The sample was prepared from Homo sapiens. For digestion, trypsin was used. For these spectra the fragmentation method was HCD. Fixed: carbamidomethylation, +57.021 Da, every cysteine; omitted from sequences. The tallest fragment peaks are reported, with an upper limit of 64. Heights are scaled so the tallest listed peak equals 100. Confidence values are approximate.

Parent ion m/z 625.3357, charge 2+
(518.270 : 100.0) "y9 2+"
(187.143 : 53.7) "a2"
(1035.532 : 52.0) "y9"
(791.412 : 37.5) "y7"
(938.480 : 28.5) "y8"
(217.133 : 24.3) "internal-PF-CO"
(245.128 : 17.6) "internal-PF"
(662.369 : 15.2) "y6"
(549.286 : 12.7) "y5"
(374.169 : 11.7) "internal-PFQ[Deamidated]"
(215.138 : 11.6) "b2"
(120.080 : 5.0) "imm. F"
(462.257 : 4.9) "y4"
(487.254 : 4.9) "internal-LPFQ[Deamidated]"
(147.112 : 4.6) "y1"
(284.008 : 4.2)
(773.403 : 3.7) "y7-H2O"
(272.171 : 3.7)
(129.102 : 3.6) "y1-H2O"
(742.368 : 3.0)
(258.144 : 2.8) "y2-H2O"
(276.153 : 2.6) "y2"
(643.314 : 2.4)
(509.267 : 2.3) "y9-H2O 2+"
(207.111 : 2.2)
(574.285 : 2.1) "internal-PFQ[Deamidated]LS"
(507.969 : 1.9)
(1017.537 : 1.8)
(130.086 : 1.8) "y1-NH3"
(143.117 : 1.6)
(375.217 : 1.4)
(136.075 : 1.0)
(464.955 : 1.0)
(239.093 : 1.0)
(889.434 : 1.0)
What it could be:
* TLPFQ[Deamidated]LSSVEK: 99%
Modifications: deamidation on Q5
Monoisotopic mass: 1248.6602 Da
Precursor error: -2.7 ppm
Share of listed intensity explained: 94%
Protein match: ATPase MORC2 (MORC2, Q9Y6X9)
Position in protein: 507-517
Organism: Homo sapiens
Observed mass: 1248.657 Da
Residues whose order the peaks leave open: T1-L2, S8-V9